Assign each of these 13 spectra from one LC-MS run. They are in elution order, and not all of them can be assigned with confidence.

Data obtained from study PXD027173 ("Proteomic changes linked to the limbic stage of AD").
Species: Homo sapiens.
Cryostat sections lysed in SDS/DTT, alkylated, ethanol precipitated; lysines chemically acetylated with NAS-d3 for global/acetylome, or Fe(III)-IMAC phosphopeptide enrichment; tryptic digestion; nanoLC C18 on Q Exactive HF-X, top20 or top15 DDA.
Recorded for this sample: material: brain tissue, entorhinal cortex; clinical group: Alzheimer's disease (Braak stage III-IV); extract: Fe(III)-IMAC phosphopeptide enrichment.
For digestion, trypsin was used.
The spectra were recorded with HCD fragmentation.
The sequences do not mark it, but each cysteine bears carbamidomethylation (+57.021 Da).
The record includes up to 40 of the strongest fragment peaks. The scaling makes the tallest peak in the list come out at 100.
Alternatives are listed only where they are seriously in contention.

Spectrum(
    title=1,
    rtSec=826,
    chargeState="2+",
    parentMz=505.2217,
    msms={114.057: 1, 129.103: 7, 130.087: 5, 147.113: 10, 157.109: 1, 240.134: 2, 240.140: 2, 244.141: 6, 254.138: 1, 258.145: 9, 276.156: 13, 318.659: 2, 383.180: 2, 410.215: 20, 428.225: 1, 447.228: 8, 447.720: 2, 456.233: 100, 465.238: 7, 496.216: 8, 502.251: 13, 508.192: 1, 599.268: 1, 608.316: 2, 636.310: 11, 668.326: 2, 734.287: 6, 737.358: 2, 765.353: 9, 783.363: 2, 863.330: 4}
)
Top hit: RSPS[Phospho]PEEK 0.95
Mods: phosphorylation on S4 | Explained intensity: 88% | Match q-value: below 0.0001 | Protein's organism: Homo sapiens | Neutral mass: 1008.429 Da | Order not shown by the fragments: R1-S2, P3-S4, P5-E6
Assignments: y1 +K 147.113, y2 +E 276.156, y4 +PE 502.251, b2 +RS 244.141, b4 +PS[Phospho] 508.192, b6 +PE 734.287, b7 +E 863.330, y1-H2O 129.103, y1-NH3 130.087, y2-H2O 258.145, y6-H3PO4 668.326, b4-H3PO4 410.215, b5-H3PO4²⁺ 254.138, b6-H3PO4 636.310, b6-H3PO4²⁺ 318.659, b7-H3PO4 765.353, b7-H3PO4²⁺ 383.180, precursor-H3PO4²⁺ 456.233, precursor-H2O²⁺ 496.216

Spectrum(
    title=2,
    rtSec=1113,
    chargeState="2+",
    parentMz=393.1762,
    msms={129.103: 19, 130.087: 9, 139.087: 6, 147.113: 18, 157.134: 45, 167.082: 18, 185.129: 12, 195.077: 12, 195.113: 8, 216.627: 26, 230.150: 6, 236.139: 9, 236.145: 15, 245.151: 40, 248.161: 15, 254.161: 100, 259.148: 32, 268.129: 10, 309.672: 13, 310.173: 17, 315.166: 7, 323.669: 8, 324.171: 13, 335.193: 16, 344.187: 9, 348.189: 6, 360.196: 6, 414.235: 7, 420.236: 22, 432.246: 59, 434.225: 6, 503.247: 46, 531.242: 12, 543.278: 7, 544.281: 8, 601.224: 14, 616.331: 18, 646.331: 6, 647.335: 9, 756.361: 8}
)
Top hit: ALS[Phospho]TGEK 0.95
Mods: phosphorylation on S3 | Explained intensity: 28% | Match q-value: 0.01 | Neutral mass: 784.338 Da | Order not shown by the fragments: A1-L2, T4-E6
Assignments: y1 +K 147.113, y4 +TGE 434.225, y5 +S[Phospho] 601.224, b2 +AL 185.129, y1-H2O 129.103, y1-NH3 130.087, y3-H2O 315.166, y5-H3PO4 503.247, y6-H3PO4 616.331, a2 157.134, precursor-H3PO4²⁺ 344.187

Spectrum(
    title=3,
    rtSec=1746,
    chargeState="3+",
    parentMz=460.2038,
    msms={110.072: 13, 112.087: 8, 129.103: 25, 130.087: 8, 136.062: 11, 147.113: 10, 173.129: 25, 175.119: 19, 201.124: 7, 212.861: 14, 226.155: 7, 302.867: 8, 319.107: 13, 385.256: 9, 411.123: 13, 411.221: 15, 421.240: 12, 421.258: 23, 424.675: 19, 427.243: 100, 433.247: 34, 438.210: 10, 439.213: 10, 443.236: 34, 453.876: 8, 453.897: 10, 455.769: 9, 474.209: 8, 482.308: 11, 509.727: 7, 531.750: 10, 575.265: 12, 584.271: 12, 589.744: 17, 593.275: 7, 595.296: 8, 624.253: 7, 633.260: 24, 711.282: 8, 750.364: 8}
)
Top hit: LSCAVHTS[Phospho]PGGGR 0.85; alternatively LSCAVHT[Phospho]SPGGGR 0.10
Mods: phosphorylation on S8 | Explained intensity: 37% | Protein's organism: Homo sapiens | Neutral mass: 1377.590 Da | Order not shown by the fragments: T7-S8, P9-G12
Assignments, assuming the first: y1 +R 175.119, y5 443.236, y7 +TS[Phospho] 711.282, y8²⁺ +H 424.675, y9²⁺ +V 474.209, y10²⁺ +A 509.727, y11²⁺ +C 589.744, y12²⁺ +S 633.260, b2 +LS 201.124, y8-H3PO4 750.364, y12-H3PO4²⁺ 584.271, y12-H2O²⁺ 624.253, a2 173.129, int. SCA 319.107, immonium H 110.072, immonium R-NH3 112.087

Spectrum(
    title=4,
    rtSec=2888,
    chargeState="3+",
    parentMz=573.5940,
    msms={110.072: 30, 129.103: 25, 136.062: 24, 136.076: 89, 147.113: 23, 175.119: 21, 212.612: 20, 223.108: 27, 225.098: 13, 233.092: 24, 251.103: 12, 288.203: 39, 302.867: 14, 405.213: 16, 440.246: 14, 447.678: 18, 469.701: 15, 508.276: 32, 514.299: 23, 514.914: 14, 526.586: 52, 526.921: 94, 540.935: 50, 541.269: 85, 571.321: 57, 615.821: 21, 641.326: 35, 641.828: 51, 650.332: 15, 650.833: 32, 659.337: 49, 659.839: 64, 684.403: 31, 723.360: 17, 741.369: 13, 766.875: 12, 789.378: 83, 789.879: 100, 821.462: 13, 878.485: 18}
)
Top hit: AS[Phospho]YSSQHGHLGPELR 0.60; alternatively ASYS[Phospho]SQHGHLGPELR 0.20; alternatively ASY[Phospho]SSQHGHLGPELR 0.15
Protein's organism: Homo sapiens | Neutral mass: 1717.760 Da
Assignments, assuming the first: y1 +R 175.119, y2 +L 288.203, y4 +PE 514.299, y5 +G 571.321, y6 +L 684.403, y7 +H 821.462, y8 +G 878.485, y9²⁺ +H 508.276, y11²⁺ +SQ 615.821, y12²⁺ +S 659.337, y12-H2O²⁺ 650.332, precursor-H3PO4³⁺ 540.935, immonium H 110.072, immonium Y 136.076, precursor-H3PO4³⁺+i 541.269, y12²⁺+i 659.839

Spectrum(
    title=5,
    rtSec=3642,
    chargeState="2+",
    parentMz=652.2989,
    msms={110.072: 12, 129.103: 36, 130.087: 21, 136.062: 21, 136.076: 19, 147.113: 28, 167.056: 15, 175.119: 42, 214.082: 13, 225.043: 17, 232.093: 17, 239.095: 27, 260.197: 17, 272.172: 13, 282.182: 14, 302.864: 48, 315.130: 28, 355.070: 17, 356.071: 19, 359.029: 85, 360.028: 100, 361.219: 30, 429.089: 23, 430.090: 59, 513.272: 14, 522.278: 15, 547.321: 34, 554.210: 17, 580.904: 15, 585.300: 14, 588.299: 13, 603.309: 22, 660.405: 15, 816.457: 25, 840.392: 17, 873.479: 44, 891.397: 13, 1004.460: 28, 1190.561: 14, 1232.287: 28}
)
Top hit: SGSTGS[Phospho]SLSVSVR 0.65; alternatively SGSTGSS[Phospho]LSVSVR 0.30
Protein's organism: Homo sapiens | Neutral mass: 1302.583 Da
Assignments, assuming the first: y1 +R 175.119, y3 +SV 361.219, y5 +SV 547.321, y6 +L 660.405, b3 +SGS 232.093, y8-H3PO4 816.457, y9-H3PO4 873.479, b3-H2O 214.082, b4-H2O 315.130, precursor-H3PO4²⁺ 603.309

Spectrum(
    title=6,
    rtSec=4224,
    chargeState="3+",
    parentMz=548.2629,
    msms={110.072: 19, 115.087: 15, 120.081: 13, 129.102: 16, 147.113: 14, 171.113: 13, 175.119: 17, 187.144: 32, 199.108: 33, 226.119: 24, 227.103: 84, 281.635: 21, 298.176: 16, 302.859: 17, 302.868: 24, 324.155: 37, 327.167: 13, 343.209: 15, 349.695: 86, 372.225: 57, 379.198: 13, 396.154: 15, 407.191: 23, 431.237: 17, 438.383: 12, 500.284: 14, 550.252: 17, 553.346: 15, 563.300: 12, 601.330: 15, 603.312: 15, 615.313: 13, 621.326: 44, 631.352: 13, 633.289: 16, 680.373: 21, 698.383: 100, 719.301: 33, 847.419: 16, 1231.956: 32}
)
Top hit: T[Phospho]ITPPEPEPTGAPQK 0.60; alternatively TIT[Phospho]PPEPEPTGAPQK 0.40
Protein's organism: Homo sapiens | Neutral mass: 1641.767 Da
Assignments, assuming the first: y1 +K 147.113, y3 +PQ 372.225, y5 +GA 500.284, y6 +T 601.330, y7 +P 698.383, y7²⁺ 349.695, b3 +T[Phospho]IT 396.154, b6 +PPE 719.301, y1-H2O 129.102, y7-H2O 680.373, y12-H2O²⁺ 615.313, b3-H3PO4 298.176, b6-H3PO4 621.326, b8-H3PO4 847.419, int. TP-CO 171.113, int. TP 199.108, int. PQ 226.119, int. PE 227.103, int. PPE 324.155, int. PTGA 327.167, int. PPEPE 550.252

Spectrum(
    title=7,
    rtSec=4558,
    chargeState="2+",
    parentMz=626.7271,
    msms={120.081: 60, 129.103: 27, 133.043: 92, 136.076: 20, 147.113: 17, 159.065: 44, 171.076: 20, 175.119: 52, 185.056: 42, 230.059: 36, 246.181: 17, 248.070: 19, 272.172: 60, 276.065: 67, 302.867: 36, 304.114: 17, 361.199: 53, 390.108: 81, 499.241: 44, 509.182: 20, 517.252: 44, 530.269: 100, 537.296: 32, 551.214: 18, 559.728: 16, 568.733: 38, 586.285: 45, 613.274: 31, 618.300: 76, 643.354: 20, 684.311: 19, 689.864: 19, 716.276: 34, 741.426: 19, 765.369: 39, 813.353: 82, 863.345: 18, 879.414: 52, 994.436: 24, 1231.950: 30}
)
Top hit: CDNFTSS[Phospho]WR 0.75; alternatively CDNFTS[Phospho]SWR 0.20
Protein's organism: Homo sapiens | Neutral mass: 1251.440 Da
Assignments, assuming the first: y1 +R 175.119, y2 +W 361.199, y5 +TSS[Phospho] 716.276, y6 +F 863.345, b2 +CD 276.065, b3 +N 390.108, y4-H3PO4 517.252, y5-H3PO4 618.300, y6-H3PO4 765.369, y7-H3PO4 879.414, y8-H3PO4 994.436, a1 133.043, a2 248.070, immonium F 120.081

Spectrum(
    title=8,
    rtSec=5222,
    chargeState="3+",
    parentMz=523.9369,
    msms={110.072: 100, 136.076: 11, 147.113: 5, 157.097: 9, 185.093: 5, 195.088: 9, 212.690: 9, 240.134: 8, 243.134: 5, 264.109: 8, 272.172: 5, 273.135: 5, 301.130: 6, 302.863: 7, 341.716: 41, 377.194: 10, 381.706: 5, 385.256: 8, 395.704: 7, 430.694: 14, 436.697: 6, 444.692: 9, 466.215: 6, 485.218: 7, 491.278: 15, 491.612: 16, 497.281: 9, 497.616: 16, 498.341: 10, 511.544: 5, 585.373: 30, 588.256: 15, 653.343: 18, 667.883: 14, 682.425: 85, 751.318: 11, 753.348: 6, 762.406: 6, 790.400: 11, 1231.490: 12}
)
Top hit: HGS[Phospho]IIYHPSLLPR 0.85; alternatively HGS[Phospho]IIYHPSILPR 0.15
Mods: phosphorylation on S3 | Explained intensity: 80% | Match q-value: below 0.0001 | Neutral mass: 1568.789 Da | Order not shown by the fragments: H1-G2, S3-I5, P12-R13
Assignments, assuming the first: y2 +PR 272.172, y3 +L 385.256, y4 +L 498.341, y5 +S 585.373, y6 +P 682.425, y6²⁺ 341.716, b2 +HG 195.088, b5 +S[Phospho]II 588.256, b6 +Y 751.318, b7²⁺ +H 444.692, y12-H3PO4²⁺ 667.883, b3-H3PO4 264.109, b4-H3PO4 377.194, b6-H3PO4 653.343, b7-H3PO4 790.400, b7-H3PO4²⁺ 395.704, precursor-H3PO4³⁺ 491.278, int. PS-CO 157.097, int. PS 185.093, int. YH-CO 273.135, int. YH 301.130, int. YHPS 485.218, immonium H 110.072, immonium Y 136.076, precursor-H3PO4³⁺+i 491.612

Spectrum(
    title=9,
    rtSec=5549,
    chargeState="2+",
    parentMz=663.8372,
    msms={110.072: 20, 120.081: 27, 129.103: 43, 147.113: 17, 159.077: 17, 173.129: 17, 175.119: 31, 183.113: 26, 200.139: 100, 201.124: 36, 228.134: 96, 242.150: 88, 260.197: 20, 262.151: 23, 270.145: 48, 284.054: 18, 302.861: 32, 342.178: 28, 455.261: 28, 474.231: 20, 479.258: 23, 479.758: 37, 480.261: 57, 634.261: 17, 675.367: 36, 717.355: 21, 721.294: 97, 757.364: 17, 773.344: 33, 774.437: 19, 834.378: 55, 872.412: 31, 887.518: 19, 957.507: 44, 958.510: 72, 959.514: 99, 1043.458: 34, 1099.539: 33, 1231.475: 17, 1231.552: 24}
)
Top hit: NLNLVSSTAS[Phospho]IK 0.50; alternatively NLNLVSS[Phospho]TASIK 0.20; alternatively NLNLVS[Phospho]STASIK 0.15; alternatively NLNLVSST[Phospho]ASIK 0.10
Protein's organism: Homo sapiens | Neutral mass: 1325.660 Da
Assignments, assuming the first: y1 +K 147.113, y2 +I 260.197, y7 773.344, y8 +V 872.412, y10 +NL 1099.539, b2 +NL 228.134, b3 +N 342.178, b4 +L 455.261, y1-H2O 129.103, y7-H3PO4 675.367, y8-H3PO4 774.437, y9-H3PO4 887.518, a2 200.139

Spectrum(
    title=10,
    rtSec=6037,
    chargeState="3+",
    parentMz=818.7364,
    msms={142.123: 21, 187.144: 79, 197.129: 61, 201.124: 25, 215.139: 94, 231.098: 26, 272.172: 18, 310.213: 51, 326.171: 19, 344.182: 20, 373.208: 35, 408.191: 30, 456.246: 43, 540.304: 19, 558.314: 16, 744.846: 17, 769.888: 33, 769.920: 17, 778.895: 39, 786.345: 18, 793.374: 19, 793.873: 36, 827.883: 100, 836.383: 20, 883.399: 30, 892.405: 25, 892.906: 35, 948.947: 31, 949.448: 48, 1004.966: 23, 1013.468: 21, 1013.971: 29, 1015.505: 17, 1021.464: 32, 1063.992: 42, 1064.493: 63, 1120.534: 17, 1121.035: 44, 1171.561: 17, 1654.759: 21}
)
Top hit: ITLTEIEPSVETTTQEKT[Phospho]PEK 0.85
Mods: phosphorylation on T18 | Explained intensity: 75% | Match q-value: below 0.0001 | Protein's organism: Homo sapiens | Neutral mass: 2453.187 Da | Order not shown by the fragments: I1-T2, P8-T18, P19-K21
Assignments: y3 +PEK 373.208, y14 1654.759, y14²⁺ 827.883, y15²⁺ +E 892.405, y16²⁺ +I 948.947, y17²⁺ +E 1013.468, y18²⁺ +T 1063.992, y19²⁺ +L 1120.534, b2 +IT 215.139, b5 +LTE 558.314, y4-H3PO4 456.246, y14-H3PO4²⁺ 778.895, y15-H2O²⁺ 883.399, b2-H2O 197.129, b3-H2O 310.213, b5-H2O 540.304, a2 187.144, int. TE 231.098, int. LTE-H2O 326.171, int. LTE 344.182, y15²⁺+i 892.906, y16²⁺+i 949.448, y17²⁺+i 1013.971, y18²⁺+i 1064.493, y19²⁺+i 1121.035

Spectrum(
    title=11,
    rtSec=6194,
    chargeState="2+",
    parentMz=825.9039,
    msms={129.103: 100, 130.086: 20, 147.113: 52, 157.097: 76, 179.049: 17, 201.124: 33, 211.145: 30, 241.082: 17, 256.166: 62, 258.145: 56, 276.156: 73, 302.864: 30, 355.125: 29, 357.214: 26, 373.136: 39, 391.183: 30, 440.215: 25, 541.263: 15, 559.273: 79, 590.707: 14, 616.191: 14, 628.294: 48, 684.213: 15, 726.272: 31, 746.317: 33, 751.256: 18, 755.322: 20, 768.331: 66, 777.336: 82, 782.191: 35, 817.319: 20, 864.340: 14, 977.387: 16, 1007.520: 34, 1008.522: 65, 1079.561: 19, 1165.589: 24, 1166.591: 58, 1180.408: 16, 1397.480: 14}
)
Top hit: EENISAPLISSS[Phospho]PVK 0.35; alternatively EENISAPLIS[Phospho]SSPVK 0.25; alternatively EENISAPLISS[Phospho]SPVK 0.20; alternatively EENIS[Phospho]APLISSSPVK 0.10
Protein's organism: Homo sapiens | Neutral mass: 1649.793 Da
Assignments, assuming the first: y1 +K 147.113, y9 1007.520, y11 +SA 1165.589, b3 +EEN 373.136, y1-H2O 129.103, y1-NH3 130.086, b2-H2O 241.082, b3-H2O 355.125

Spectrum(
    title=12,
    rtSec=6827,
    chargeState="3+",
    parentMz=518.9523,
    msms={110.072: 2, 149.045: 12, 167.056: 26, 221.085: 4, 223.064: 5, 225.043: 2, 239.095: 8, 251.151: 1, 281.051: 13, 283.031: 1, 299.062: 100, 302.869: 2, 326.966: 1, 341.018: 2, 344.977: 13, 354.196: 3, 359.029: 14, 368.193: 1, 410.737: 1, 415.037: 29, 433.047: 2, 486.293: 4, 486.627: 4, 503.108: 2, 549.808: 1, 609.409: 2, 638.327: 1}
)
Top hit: DSRPLS[Phospho]PILHIVK 0.75; alternatively DS[Phospho]RPLSPILHIVK 0.15
Protein's organism: Homo sapiens | Neutral mass: 1553.835 Da
Assignments, assuming the first: y5 609.409, b6-H3PO4 638.327, b7-H3PO4²⁺ 368.193, b10-H3PO4²⁺ 549.808, precursor-H3PO4³⁺ 486.293, immonium H 110.072, precursor-H3PO4³⁺+i 486.627

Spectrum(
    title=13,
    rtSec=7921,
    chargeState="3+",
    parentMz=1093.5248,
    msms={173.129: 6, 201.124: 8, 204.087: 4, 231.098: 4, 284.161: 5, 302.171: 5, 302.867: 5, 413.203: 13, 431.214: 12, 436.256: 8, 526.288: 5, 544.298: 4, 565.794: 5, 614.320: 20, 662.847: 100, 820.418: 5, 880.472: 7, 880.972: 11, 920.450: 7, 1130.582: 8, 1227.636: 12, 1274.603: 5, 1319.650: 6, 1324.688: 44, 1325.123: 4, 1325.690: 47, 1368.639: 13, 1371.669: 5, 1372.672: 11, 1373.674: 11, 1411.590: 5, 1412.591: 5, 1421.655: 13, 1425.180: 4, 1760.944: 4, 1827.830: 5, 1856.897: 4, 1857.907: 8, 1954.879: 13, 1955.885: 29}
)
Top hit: SLTEISTDFDRSS[Phospho]PPLQPPPVNSLTTENR 0.55; alternatively SLTEISTDFDRS[Phospho]SPPLQPPPVNSLTTENR 0.15; alternatively SLTEIS[Phospho]TDFDRSSPPLQPPPVNSLTTENR 0.10; alternatively SLTEIST[Phospho]DFDRSSPPLQPPPVNSLTTENR 0.05
Protein's organism: Homo sapiens | Neutral mass: 3277.553 Da
Assignments, assuming the first: y7 820.418, y10 +PVN 1130.582, y10²⁺ 565.794, y11 +P 1227.636, y11²⁺ 614.320, y12 +P 1324.688, y12²⁺ 662.847, y16²⁺ 880.472, b2 +SL 201.124, b3 +T 302.171, b4 +E 431.214, b5 +I 544.298, b17 1954.879, b3-H2O 284.161, b4-H2O 413.203, b5-H2O 526.288, b13-H3PO4 1421.655, b17-H3PO4 1856.897, b25-H2O²⁺ 1371.669, a2 173.129, int. TE 231.098, int. PPLQ 436.256, y16²⁺+i 880.972, y12+i 1325.690, b17-H3PO4+i 1857.907, b17+i 1955.885